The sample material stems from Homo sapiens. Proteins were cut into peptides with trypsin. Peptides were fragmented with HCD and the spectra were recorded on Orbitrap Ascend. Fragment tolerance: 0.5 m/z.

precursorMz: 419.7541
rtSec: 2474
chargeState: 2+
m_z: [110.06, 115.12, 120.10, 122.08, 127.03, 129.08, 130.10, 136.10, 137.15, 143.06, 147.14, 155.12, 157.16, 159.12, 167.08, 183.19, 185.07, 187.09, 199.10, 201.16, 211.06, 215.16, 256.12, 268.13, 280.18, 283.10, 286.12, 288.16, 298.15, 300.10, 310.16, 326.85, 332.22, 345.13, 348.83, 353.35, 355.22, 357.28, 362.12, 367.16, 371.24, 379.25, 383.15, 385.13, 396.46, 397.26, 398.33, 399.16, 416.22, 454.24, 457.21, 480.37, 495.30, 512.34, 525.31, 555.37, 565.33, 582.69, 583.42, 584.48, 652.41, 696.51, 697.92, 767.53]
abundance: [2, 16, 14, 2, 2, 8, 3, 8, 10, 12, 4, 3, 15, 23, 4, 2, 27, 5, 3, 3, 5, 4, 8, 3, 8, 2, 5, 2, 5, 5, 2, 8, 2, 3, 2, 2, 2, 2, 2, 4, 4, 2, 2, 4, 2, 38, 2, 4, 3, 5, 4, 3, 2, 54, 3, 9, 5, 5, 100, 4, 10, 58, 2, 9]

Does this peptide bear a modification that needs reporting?
Yes. Present: a heavy SILAC label on R8.

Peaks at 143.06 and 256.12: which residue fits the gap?
The two peaks differ by 113.06; this matches leucine or isoleucine (L/I), residue mass 113.08.

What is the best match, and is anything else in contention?
AALADVLR(+10.01) (confidence 99%)

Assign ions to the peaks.
115.12 (a2); 143.06 (b2); 167.08 (y1-H2O); 185.07 (y1); 256.12 (b3); 280.18 (y2-H2O); 298.15 (y2); 379.25 (y3-H2O); 397.26 (y3); 398.33 (y3 isotope); 512.34 (y4); 565.33 (y5-H2O); 583.42 (y5); 584.48 (y5 isotope); 696.51 (y6); 767.53 (y7)

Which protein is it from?
Echinoderm microtubule-associated protein-like 4 (EML4, Q9HC35), residues 43 to 50.

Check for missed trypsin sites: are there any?
None.

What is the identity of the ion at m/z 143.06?
Identity of m/z 143.06: b2 - the first 2 residues (AA), charge 1+.